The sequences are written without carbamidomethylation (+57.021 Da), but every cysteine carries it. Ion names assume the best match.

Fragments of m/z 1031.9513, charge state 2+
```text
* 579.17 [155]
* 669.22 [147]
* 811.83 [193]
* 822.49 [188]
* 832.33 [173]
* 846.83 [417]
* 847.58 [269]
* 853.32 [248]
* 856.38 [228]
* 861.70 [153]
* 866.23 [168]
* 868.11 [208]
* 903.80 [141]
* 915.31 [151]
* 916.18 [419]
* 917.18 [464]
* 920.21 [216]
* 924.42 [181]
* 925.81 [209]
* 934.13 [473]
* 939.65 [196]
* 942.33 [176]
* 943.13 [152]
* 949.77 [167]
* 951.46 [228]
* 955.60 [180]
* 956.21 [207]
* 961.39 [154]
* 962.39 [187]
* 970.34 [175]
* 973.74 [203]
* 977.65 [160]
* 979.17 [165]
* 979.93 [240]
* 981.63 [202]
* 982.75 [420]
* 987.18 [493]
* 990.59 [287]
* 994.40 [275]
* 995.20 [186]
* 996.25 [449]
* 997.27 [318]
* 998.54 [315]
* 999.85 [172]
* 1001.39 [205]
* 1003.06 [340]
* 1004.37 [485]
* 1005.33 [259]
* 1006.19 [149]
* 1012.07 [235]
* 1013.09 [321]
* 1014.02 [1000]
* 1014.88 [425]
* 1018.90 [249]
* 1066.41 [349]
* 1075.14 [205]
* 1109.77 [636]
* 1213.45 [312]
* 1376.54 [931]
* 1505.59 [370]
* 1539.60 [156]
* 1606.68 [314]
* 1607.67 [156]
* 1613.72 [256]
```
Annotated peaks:
ion	m/z
y_4	579.17
b_7-H2O	669.22
y_6	822.49
b_8-H2O	832.33
y_15++	924.42
y_7	951.46
y_8	1066.41
y_9	1213.45
y_10	1376.54
y_11	1505.59
y_12	1606.68
y_12 isotope	1607.67
b_14	1613.72
Rank 1: SQAGLTEYFDEENEQFR (almost certain, 99%)
Chemical formula: C89H127N23O34 | Error: -1.7 ppm | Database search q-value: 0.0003 | Measured neutral mass: 2061.888 Da

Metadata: Peptides were generated by digestion with trypsin. How were the ions fragmented? By CID. Fragment m/z values are accurate only to about 0.5.